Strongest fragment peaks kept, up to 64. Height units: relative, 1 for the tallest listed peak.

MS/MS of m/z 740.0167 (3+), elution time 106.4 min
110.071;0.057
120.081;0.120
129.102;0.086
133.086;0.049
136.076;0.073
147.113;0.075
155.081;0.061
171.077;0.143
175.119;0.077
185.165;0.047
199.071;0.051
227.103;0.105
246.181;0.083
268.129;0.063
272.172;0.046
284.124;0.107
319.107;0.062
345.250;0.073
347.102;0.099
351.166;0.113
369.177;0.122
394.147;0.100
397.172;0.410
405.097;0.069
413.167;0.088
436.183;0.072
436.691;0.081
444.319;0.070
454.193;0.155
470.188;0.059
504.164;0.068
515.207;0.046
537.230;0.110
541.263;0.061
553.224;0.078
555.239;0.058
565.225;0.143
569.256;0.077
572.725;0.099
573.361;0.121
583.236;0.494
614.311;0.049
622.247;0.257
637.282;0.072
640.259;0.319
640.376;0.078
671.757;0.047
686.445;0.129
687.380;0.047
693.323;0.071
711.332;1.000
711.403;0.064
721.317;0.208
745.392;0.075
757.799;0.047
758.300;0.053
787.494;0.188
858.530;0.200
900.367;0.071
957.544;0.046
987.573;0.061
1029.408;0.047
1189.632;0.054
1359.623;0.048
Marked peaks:
110.071 Imm-H
129.102 y1-H2O
147.113 y1
246.181 y2
319.107 a2
345.250 y3
347.102 b2
394.147 b6++
444.319 y4
515.207 b8++
572.725 b9++
573.361 y5
671.757 b11-H2O++
686.445 y6
757.799 b13-H2O++
758.300 b13-H2O++ M+1
787.494 y7
858.530 y8
900.367 b7
987.573 y9
1029.408 b8
1189.632 y11
Assignment: [+57.0215]-C[+57.0215]EVM[+15.9949]HGIEDSEATLEVVVK (possible); else C[+57.0215]E[+57.0215]VM[+15.9949]HGIEDSEATLEVVVK (unlikely)
Positional isomers that this scan does not fully resolve.

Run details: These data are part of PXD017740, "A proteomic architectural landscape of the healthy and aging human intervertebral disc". This sample is of Homo sapiens origin. Recorded for this sample: material: intervertebral disc; extract: 4M guanidine hydrochloride extract, tryptic peptides; fraction: high pH reversed-phase fraction 2. Digested with trypsin. Instrument: Orbitrap Fusion Lumos, HCD.